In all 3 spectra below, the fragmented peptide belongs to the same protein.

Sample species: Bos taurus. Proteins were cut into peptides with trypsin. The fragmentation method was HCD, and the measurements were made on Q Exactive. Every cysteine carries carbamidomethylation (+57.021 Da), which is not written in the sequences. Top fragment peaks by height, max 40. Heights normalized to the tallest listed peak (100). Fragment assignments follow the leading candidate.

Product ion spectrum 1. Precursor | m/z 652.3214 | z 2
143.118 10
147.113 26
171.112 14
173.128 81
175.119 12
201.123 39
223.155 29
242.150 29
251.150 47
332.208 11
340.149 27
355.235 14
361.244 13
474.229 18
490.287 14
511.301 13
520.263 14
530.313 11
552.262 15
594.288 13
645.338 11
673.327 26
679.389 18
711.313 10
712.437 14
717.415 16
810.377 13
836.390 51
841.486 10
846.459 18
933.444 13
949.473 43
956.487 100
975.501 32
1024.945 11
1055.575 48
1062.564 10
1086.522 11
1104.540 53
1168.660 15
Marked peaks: y1 147.113, a2 173.128, b2 201.123, y9-CH4SO++ 520.263, y4 530.313, y9++ 552.262, y5 645.338, internal PDVDFH 711.313, y8 956.487
Best match: LSM[Oxidation]PDVDFHVK (confident, 99%)
Further peaks fit a co-eluting peptide: AAVILYAQPSDR (2+, m/z 652.36): y1 175.119, b3 242.150, b4 355.235, y4 474.229, y6 673.327, y7 836.390, y8 949.473, y9 1062.564

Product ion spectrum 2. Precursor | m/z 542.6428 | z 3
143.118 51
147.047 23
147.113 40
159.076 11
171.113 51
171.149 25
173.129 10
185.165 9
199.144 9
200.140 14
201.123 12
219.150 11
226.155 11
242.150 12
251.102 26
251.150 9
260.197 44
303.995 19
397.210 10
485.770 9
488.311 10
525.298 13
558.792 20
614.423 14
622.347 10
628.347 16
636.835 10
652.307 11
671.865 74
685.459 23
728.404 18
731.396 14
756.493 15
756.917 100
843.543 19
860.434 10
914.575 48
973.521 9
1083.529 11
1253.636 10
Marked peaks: a2 143.118, y1 147.113, b2 171.113, internal IS-CO 173.129, internal IS 201.123, internal PK 226.155, y2 260.197, y4 488.311, b6 525.298, y12++ 628.347, y13++ 671.865, y14++ 728.404, y7 731.396, y15++ 756.917, y8 860.434, y9 973.521
Best match: IGISGPKLEGGELDLK (confident, 99%)
Further peaks fit a co-eluting peptide: AVASAAAALVLK (2+, m/z 542.84): b3 242.150, y6 614.423, y7 685.459, y8 756.493

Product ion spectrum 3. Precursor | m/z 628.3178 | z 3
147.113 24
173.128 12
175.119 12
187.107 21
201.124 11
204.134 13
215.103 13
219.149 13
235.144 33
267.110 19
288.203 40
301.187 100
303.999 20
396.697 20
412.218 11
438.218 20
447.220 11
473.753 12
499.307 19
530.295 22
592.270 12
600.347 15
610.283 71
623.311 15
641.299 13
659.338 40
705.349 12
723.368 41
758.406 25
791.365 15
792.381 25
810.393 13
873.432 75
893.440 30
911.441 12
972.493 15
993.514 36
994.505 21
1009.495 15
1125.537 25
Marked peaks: y1 147.113, internal IS-CO 173.128, y2-NH3 187.107, internal IS 201.124, y2 204.134, internal VD 215.103, b2 267.110, y3 301.187, b7-H2O++ 396.697, y4-NH3 412.218, b8-H2O++ 447.220, y5 530.295, b5-H2O 592.270, b5 610.283, y6 659.338, b6-H2O 705.349, b6 723.368, y7 758.406, b7-H2O 792.381, b7 810.393, y8 873.432, b8-H2O 893.440, b8 911.441, y9 972.493, b10 1125.537
Best match: HELTEISTVDVETQPGK (confident, 99%)

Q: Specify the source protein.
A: AHNAK nucleoprotein (AHNAK, A0A3Q1NE82).